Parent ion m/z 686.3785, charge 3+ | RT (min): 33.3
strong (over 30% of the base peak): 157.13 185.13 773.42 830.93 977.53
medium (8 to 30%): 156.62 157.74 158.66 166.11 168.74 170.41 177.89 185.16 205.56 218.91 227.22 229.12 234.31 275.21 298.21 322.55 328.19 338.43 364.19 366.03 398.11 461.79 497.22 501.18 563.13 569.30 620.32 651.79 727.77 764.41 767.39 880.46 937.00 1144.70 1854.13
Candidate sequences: {"LAIVDPASGKQPLFTEDKK": "high, 99%"}
Molecular formula: C93H153N23O29
Matched intensity: 54%
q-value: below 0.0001
From protein: asparagine synthase (glutamine-hydrolyzing) (Fjoh_2251, A5FHN9)
Position in protein: 51-69
Precursor neutral mass: 2056.114 Da
Labelled peaks: a2+ at 157.13; b2+ at 185.13; y2+ at 275.21; b3+ at 298.21; internal IVD at 328.19; internal PASGKQ at 569.30; y5+ at 620.32; y14-H2O++ at 764.41; y6+ at 767.39; y14++ at 773.42; y15++ at 830.93; y17++ at 937.00; y8+ at 977.53

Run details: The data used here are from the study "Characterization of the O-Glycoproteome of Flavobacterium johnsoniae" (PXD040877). Sample: Flavobacterium johnsoniae UW101. Recorded for this sample: strain: UW101; extract: SDS-PAGE gel bands, trypsin digest. The peptides come from proteins digested with trypsin. Data acquired on Orbitrap Fusion Lumos.